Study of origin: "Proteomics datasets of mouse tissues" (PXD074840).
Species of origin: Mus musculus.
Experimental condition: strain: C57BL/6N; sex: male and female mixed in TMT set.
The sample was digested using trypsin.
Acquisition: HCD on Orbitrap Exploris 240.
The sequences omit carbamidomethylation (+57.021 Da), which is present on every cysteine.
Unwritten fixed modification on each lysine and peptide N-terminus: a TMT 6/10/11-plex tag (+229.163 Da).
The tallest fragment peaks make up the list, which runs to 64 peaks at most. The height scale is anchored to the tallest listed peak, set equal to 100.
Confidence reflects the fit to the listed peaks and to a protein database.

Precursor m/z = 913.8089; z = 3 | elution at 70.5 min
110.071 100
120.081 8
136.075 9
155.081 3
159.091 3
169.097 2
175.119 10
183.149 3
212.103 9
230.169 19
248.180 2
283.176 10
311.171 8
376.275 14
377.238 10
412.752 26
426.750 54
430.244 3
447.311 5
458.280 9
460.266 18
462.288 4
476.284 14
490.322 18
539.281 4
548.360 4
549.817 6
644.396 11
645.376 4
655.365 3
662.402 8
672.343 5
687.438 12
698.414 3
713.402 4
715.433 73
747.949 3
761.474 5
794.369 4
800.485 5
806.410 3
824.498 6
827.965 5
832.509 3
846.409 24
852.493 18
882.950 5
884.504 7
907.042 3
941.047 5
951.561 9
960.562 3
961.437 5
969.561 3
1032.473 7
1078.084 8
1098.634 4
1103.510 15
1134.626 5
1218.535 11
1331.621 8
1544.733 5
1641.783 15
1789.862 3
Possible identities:
1. FLPGAHVFPGGVLDAADSSPDWVR: confident, 99%
Modified residues: only the fixed ones; Formula: C124[13C]4H188N31[15N]O35; Monoisotopic mass: 2738.4019 Da; Precursor error: +1.1 ppm; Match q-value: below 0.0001; Observed mass: 2738.405 Da; Order taken from the database: P3-G4, P20-D21, W22-V23
Peak identities:
110.071 100 immonium H
120.081 8 immonium F
136.075 9 ?
155.081 3 int(PG)
159.091 3 immonium W
169.097 2 ?
175.119 10 y1
183.149 3 ?
212.103 9 int(PGG)
230.169 19 cleaved tag
248.180 2 ?
283.176 10 ?
311.171 8 int(PGGV)
376.275 14 ?
377.238 10 b1
412.752 26 ?
426.750 54 b6++
430.244 3 ?
447.311 5 ?
458.280 9 ?
460.266 18 y3
462.288 4 ?
476.284 14 b7++
490.322 18 b2
539.281 4 int(PGGVLD)
548.360 4 ?
549.817 6 b8++
644.396 11 b4
645.376 4 ?
655.365 3 b11++
662.402 8 ?
672.343 5 y5
687.438 12 a5
698.414 3 ?
713.402 4 ?
715.433 73 b5
747.949 3 ?
761.474 5 ?
794.369 4 ?
800.485 5 ?
806.410 3 ?
824.498 6 a6
827.965 5 ?
832.509 3 ?
846.409 24 y7
852.493 18 b6
882.950 5 ?
884.504 7 ?
907.042 3 ?
941.047 5 ?
951.561 9 b7
960.562 3 ?
961.437 5 y8
969.561 3 ?
1032.473 7 y9
1078.084 8 ?
1098.634 4 b8
1103.510 15 y10
1134.626 5 ?
1218.535 11 y11
1331.621 8 y12
1544.733 5 y15
1641.783 15 y16
1789.862 3 ?